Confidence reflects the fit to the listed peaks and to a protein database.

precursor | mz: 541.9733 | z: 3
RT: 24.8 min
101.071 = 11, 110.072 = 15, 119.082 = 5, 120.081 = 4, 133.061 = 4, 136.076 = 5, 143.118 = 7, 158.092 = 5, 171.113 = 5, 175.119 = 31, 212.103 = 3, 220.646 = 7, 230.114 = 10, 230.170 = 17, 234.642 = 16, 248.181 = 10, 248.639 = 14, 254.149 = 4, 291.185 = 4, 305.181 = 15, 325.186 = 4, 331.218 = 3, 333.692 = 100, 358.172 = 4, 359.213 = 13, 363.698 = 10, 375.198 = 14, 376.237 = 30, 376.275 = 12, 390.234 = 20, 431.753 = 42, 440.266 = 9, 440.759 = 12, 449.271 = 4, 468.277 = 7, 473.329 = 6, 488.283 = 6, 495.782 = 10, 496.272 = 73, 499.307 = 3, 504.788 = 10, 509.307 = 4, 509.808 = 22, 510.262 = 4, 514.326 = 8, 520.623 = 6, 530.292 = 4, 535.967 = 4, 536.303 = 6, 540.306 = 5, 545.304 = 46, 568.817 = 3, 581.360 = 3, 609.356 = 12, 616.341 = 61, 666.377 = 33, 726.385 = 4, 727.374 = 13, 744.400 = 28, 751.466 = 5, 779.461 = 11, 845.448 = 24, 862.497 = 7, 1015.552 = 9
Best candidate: [TMT6plex]-EHLGLTQAGLAER - near certain
Modifications: a TMT 6/10/11-plex tag on the N-terminus
Elemental formula: C67[13C]4H119N20[15N]O22
Calculated mass: 1622.8943 Da
Precursor error: +2.3 ppm
Bonds covered: 11 of 12
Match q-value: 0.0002
From protein: Transcriptional regulator (DQK91_08735, A0A6P1ZJ02)
Protein positions: 69-81
Precursor neutral mass: 1622.898 Da
Stretches of unproven order: A11-E12
Ions assigned:
333.692 b4^2+
496.272 b2
616.341 y6
545.304 y5
431.753 b6-18^2+
666.377 b4
175.119 y1
744.400 y7
845.448 y8
390.234 b5^2+
230.170 whole tag
110.072 imm. H
305.181 b3^2+
248.639 b2^2+
375.198 y3
359.213 b1
727.374 y7-17
440.759 b6^2+
609.356 b3
101.071 imm. Q
779.461 b5
495.782 b7-18^2+
504.788 b7^2+
230.114 internal-TQ
363.698 y7-18^2+
1015.552 y10
468.277 a2
862.497 b6-18
143.118 internal-LG-28
536.303 p-18^3+ isotope
488.283 y4
171.113 internal-LG
751.466 a5
540.306 b8^2+
158.092 y1-17
358.172 y3-17
726.385 y7-18
535.967 p-18^3+
568.817 b9^2+
212.103 internal-TQ-18
581.360 a3
331.218 a1

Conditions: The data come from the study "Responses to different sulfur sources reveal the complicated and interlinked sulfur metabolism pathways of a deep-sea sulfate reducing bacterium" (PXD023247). Biological source: Oceanidesulfovibrio marinus. Conditions of this sample: run type: fraction series; strain: CS1; material: cells. Protease for the digest: trypsin. Spectra from Q Exactive Plus, fragmentation method HCD.